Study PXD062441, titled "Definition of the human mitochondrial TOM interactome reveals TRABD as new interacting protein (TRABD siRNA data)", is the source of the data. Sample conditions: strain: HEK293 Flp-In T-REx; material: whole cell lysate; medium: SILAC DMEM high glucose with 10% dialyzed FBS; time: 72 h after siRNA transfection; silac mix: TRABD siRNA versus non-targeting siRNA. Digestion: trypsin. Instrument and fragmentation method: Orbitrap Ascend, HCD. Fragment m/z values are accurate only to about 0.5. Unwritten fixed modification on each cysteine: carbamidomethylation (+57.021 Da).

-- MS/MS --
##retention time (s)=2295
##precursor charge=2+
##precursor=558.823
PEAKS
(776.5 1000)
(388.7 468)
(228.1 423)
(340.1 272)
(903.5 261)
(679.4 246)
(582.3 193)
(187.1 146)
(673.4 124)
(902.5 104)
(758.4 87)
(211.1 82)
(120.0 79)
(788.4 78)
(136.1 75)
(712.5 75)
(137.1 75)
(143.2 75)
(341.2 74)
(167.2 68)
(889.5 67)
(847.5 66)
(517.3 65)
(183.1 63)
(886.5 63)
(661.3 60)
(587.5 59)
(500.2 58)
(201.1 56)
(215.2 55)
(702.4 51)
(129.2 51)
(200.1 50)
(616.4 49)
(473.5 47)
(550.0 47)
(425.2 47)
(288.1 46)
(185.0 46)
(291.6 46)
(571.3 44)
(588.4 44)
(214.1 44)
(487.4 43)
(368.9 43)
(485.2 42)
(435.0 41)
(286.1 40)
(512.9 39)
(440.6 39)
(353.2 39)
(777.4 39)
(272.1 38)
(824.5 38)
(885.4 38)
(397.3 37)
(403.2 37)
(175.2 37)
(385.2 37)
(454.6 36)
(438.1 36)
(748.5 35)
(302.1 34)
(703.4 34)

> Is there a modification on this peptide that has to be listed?
Affirmative: a heavy SILAC label on R10.

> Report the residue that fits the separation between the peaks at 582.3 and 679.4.
They sit 97.1 apart, and that matches proline (P) (residue mass 97.1).

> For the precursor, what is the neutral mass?
It is 1115.631 Da, since (m/z − 1.00728) × 2 gives that value.

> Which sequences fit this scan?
{"INIPPPSVNR(+10.01)": "99%"}

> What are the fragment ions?
  485.2 y4
  582.3 y5
  679.4 y6
  340.1 y6²⁺
  776.5 y7
  388.7 y7²⁺
  889.5 y8
  228.1 b2
  167.2 y1-H2O
  661.3 y6-H2O
  758.4 y7-H2O
  211.1 b2-NH3
  517.3 b5-H2O
  702.4 b7-NH3
  200.1 a2
  777.4 y7 iso1

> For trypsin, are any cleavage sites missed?
None.

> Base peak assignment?
That's y7 at m/z 776.5, in other words the last 7 residues (PPPSVNR), charge 1+.

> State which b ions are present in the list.
b2.

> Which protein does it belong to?
Vigilin (HDLBP, Q00341), residues 256 to 265.